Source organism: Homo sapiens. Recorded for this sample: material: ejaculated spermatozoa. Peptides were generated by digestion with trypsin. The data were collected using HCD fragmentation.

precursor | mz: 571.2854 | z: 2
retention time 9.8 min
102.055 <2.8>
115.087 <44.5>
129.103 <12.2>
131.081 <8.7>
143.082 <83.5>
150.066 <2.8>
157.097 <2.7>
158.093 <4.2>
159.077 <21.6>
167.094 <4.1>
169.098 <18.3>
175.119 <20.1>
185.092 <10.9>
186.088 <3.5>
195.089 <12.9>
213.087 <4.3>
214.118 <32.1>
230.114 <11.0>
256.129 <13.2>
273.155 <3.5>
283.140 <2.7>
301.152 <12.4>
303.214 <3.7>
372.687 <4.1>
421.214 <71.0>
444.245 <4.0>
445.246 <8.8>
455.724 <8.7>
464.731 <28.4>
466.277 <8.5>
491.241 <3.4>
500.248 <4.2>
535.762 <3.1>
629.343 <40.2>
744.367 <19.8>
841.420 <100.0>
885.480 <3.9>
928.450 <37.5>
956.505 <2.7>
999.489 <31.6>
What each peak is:
- 115.087: a2
- 131.081: int. AS-CO
- 143.082: b2
- 157.097: int. SP-CO
- 158.093: y1-NH3
- 159.077: int. AS
- 175.119: y1
- 185.092: int. SP
- 213.087: int. PD
- 214.118: b3
- 230.114: int. AAS
- 256.129: int. ASP
- 273.155: a4
- 283.140: b4-H2O
- 301.152: b4
- 303.214: y2
- 372.687: y5^2+
- 421.214: y6^2+
- 455.724: y7-H2O^2+
- 464.731: y7^2+
- 466.277: y3
- 491.241: y8-H2O^2+
- 500.248: y8^2+
- 535.762: y9^2+
- 629.343: y4
- 744.367: y5
- 841.420: y6
- 928.450: y7
- 999.489: y8
Peptide call: AAASPDYYKR, 99%
Modifications: none; Chemical formula: C51H76N14O16; Monoisotopic mass: 1140.5564 Da; Error: -0.1 ppm; Explained intensity: 89%; Source protein: Pyruvate dehydrogenase E1 component subunit alpha, testis-specific form, mitochondrial (PDHA2, P29803); Location: 234-243; Protein's organism: Homo sapiens